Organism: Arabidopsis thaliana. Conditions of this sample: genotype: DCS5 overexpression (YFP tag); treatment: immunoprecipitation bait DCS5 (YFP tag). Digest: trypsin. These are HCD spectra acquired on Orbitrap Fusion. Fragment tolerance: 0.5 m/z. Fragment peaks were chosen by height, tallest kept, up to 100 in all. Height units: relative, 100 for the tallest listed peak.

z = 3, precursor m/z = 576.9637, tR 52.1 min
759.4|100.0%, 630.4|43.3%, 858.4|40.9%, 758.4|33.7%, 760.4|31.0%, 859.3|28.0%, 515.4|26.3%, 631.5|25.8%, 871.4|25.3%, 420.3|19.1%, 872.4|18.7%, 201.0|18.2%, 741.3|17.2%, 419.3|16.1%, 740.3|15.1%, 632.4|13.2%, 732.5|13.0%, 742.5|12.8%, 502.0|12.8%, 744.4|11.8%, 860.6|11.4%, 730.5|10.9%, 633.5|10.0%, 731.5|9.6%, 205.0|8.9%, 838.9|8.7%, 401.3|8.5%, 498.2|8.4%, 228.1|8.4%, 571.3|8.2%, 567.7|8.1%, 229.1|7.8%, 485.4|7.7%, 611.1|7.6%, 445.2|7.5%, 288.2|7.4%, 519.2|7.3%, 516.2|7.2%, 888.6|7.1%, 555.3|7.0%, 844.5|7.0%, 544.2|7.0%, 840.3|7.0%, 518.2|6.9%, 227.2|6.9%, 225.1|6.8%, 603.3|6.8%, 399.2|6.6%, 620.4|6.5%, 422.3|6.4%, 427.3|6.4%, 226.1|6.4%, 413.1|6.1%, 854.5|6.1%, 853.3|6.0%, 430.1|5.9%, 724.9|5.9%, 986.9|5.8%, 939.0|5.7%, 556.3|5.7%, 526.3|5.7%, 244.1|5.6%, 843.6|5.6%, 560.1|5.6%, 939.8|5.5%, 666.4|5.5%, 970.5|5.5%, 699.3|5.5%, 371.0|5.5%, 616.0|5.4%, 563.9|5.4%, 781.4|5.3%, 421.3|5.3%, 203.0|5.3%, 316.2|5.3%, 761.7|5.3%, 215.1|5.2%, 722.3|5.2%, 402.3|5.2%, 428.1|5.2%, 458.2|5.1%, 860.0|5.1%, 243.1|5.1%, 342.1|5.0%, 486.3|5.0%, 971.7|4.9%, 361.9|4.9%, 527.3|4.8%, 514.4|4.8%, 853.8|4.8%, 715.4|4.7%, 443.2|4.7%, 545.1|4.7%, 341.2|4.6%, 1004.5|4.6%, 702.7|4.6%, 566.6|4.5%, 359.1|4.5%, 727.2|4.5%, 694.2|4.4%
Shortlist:
- DSNKPESIVEDNLIR (confidence 99%)
Mods: none | Chemical formula: C72H121N21O28 | Theoretical neutral mass: 1727.8690 Da | Mass error: +0.2 ppm | Explained intensity: 41% | Bonds covered: 9 of 14 | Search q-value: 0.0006 | Neutral mass: 1727.869 Da | Residues whose order the peaks leave open: D1-S2, N3-K4, P5-S7, I14-R15
Interpreted peaks: 288.2 is y2 | 401.3 is y3 | 515.4 is y4 | 630.4 is y5 | 759.4 is y6 | 858.4 is y7 | 203.0 is b2 | 445.2 is b4 | 758.4 is b7 | 871.4 is b8 | 970.5 is b9 | 498.2 is y4-NH3 | 740.3 is b7-H2O | 741.3 is y6-H2O or b7-NH3 | 571.3 is parent-H2O+++ | 516.2 is y4 13C | 760.4 is y6 13C | 859.3 is y7 13C